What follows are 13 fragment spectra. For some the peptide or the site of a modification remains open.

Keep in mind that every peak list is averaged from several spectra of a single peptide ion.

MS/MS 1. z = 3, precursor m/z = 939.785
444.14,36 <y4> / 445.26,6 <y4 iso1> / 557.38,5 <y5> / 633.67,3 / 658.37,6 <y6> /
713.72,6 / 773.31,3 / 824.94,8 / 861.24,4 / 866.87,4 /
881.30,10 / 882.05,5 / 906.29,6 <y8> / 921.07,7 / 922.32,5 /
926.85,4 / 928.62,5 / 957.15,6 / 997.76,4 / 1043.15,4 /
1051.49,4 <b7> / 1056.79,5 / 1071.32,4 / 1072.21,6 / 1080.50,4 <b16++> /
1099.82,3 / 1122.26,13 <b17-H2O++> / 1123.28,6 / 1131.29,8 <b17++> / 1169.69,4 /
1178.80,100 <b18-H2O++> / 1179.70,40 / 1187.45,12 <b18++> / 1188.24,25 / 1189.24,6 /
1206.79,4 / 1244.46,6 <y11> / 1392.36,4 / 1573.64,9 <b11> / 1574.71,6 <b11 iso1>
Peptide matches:
1. [+304.2054]-GNEM[+15.9949]AEVLM[+15.9949]DFPQLTM[+15.9949]TLPDGR (0.90)
Chemical formula: C112[13C]7H193N30[15N]O41S3
Stretches of unproven order: G1-V7, L8-F11, P12-L14, T15-M16, P19-R22

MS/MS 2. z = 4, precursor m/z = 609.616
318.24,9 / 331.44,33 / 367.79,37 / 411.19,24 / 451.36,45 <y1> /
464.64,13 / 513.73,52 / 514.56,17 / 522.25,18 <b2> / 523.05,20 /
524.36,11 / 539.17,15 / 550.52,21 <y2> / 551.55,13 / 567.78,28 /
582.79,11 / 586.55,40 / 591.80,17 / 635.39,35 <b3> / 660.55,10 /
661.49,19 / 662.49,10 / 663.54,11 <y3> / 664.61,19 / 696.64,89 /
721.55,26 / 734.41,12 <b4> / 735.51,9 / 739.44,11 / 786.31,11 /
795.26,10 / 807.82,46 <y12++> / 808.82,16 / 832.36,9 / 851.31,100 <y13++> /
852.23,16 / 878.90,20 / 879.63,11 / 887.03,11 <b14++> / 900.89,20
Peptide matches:
1. [+304.2054]-GC[+57.0215]IVSPDLSVLN[+0.9840]LVIVK[+304.2054] (0.90)
Chemical formula: C96[13C]14H191N25[15N]2O31S
Stretches of unproven order: G1-C2, P6-V14

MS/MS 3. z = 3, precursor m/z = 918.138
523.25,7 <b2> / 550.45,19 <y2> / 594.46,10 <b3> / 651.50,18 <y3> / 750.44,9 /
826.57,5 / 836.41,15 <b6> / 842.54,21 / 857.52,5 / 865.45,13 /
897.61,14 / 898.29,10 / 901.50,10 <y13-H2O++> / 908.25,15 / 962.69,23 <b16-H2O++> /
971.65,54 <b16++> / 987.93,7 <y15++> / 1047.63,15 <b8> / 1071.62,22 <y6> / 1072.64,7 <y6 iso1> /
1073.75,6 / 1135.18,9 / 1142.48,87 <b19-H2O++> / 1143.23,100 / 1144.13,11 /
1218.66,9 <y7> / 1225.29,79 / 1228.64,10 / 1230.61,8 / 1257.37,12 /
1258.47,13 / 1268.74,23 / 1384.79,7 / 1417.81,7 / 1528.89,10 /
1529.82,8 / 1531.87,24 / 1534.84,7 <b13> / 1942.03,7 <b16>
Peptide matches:
1. [+304.2054]-SMANAGPNTNGSQFFIC[+57.0215]TVK[+304.2054] (0.90)
Chemical formula: C105[13C]14H190N32[15N]2O36S2
Stretches of unproven order: S1-M2, N4-A5, P7-N8, T9-Q13, F15-I16, V19-K20

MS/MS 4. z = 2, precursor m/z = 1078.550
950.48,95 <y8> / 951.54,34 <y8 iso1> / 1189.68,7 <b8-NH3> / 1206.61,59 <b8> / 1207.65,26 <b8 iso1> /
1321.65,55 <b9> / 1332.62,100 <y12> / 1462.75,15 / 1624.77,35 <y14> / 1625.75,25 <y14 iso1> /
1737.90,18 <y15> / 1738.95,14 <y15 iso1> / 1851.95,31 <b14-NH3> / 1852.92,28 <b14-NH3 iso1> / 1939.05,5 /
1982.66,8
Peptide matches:
1. [+304.2054]-NLYEGPLDDQYANAIR (0.90)
Chemical formula: C88[13C]7H146N25[15N]O31
Stretches of unproven order: Y3-E4, G5-D8, Q10-R16

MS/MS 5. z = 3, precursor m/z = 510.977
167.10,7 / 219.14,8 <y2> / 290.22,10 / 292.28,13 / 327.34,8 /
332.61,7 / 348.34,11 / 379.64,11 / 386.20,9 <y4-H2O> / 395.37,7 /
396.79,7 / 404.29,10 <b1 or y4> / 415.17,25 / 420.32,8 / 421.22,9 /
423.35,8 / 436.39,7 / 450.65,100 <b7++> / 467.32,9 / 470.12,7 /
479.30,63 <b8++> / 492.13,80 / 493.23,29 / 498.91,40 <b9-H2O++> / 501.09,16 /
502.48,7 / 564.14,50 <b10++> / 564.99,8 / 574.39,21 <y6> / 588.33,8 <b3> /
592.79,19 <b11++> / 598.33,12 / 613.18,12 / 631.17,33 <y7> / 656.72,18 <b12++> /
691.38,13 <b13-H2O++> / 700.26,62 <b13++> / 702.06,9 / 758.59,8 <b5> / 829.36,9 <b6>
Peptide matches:
1. [+304.2054]-VAILGAAGGIGQSL (0.99)
Chemical formula: C61[13C]7H119N18[15N]O20
Stretches of unproven order: V1-I3, L4-G5, G9-I10

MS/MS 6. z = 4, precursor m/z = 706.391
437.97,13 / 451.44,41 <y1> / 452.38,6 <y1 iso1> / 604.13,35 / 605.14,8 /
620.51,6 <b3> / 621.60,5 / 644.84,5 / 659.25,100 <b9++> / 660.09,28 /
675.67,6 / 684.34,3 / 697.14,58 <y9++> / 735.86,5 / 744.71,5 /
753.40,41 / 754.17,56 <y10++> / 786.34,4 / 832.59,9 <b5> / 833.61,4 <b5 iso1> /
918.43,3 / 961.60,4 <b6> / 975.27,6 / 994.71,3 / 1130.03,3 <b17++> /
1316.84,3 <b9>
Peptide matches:
1. [+304.2054]-MLAVLEQNILWVN[+0.9840]PDC[+57.0215]GLK[+304.2054] (0.45)
2. [+304.2054]-MLAVLEQ[+0.9840]NILWVNPDC[+57.0215]GLK[+304.2054] (0.25)
3. [+304.2054]-MLAVLEQN[+0.9840]ILWVNPDC[+57.0215]GLK[+304.2054] (0.20)
The peaks do not settle the modification site.

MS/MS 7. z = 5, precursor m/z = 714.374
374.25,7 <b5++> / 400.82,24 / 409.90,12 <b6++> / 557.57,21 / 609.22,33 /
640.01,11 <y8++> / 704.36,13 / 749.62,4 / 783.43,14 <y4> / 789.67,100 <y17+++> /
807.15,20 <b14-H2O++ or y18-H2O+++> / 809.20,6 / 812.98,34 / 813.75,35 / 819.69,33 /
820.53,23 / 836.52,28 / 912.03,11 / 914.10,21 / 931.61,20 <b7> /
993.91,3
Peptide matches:
1. [+304.2054]-GLANSALISAVDDVLWDMNRPLEGDC[+57.0215]K[+304.2054] (0.90)
Chemical formula: C140[13C]14H251N41[15N]2O49S2
Stretches of unproven order: G1-S5, I8-A10, V11-N19, R20-E23, G24-K27

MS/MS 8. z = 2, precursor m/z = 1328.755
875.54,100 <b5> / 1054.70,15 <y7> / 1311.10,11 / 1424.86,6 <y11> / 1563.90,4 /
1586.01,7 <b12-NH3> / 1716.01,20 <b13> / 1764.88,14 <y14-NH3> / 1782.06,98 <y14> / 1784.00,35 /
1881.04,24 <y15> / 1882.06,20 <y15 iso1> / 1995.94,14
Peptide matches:
1. [+304.2054]-NMIIVPEMIGSIIGVYNGK[+304.2054] (0.90)
Chemical formula: C106[13C]14H202N28[15N]2O32S2
Stretches of unproven order: N1-I4, P6-M8, I9-I12, G14-K19

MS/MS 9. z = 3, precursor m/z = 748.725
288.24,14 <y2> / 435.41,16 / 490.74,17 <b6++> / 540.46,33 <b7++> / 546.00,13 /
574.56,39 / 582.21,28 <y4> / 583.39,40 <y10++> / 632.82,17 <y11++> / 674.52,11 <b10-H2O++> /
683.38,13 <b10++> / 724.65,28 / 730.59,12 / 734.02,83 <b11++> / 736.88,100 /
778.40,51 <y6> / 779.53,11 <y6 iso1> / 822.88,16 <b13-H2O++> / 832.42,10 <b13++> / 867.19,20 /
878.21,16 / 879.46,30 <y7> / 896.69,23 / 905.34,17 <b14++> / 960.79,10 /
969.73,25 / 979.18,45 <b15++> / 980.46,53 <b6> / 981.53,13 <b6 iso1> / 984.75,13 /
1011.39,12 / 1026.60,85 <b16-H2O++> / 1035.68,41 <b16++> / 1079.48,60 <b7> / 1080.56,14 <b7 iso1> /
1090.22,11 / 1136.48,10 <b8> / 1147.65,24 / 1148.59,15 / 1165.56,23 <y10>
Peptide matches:
1. [+304.2054]-EGNFDLVGNN[+0.9840]TPVFFIR (0.50)
2. [+304.2054]-EGNFDLVGN[+0.9840]NTPVFFIR (0.45)
The peaks do not settle the modification site.

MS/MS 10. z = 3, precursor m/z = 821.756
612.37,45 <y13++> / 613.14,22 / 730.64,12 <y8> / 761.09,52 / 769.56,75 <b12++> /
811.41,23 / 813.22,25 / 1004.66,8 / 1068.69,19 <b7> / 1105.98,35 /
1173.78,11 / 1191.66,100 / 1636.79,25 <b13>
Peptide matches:
1. [+304.2054]-GM[+15.9949]DVVDMGN[+0.9840]PLSVPVGGATLGR (0.35)
2. [+304.2054]-GMDVVDM[+15.9949]GN[+0.9840]PLSVPVGGATLGR (0.20)
3. other (0.45)
The peaks do not settle the modification site.

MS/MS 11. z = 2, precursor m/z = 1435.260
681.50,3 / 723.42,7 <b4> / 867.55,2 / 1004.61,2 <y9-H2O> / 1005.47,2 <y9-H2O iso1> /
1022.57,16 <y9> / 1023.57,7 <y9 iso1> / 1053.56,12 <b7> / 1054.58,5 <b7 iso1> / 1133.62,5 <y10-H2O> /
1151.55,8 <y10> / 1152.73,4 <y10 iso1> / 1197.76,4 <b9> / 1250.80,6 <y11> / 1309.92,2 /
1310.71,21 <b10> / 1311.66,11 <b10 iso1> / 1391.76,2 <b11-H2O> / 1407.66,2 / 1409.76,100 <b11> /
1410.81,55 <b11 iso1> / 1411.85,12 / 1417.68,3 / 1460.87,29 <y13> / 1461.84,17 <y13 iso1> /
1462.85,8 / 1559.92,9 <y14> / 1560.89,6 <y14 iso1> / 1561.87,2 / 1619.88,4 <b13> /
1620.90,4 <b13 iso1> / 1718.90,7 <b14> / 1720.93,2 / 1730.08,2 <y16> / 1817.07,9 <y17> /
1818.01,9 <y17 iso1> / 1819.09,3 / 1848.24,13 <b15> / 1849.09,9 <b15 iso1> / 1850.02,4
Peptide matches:
1. [+304.2054]-YAAISQDSGLVPIVEPEILLDGEH (0.90)
Chemical formula: C122[13C]7H205N30[15N]O42
Stretches of unproven order: Y1-I4, S5-D7, P12-I13, P16-H24

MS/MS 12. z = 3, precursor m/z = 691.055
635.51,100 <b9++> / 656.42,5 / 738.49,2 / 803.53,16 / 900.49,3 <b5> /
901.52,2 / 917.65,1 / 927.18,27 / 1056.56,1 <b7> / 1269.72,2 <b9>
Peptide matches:
1. [+304.2054]-M[+15.9949]FTSIVGNVFGFK[+304.2054] (0.90)
Chemical formula: C83[13C]14H151N21[15N]2O24S
Stretches of unproven order: M1-I5, V6-G7, N8-V9, F10-K13

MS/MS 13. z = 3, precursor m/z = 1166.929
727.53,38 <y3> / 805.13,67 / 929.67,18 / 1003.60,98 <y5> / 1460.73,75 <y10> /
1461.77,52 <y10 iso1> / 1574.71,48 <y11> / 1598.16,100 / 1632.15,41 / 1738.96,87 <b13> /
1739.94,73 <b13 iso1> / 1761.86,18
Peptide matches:
1. [+304.2054]-TFNEALDTTQTVIWNGPM[+15.9949]GVFEFEK[+304.2054] (0.60)
2. other (0.40)

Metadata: The analysed material came from Arabidopsis thaliana. Tandem mass spectra were obtained by CID. MS2 resolution: low (0.5 m/z tolerance).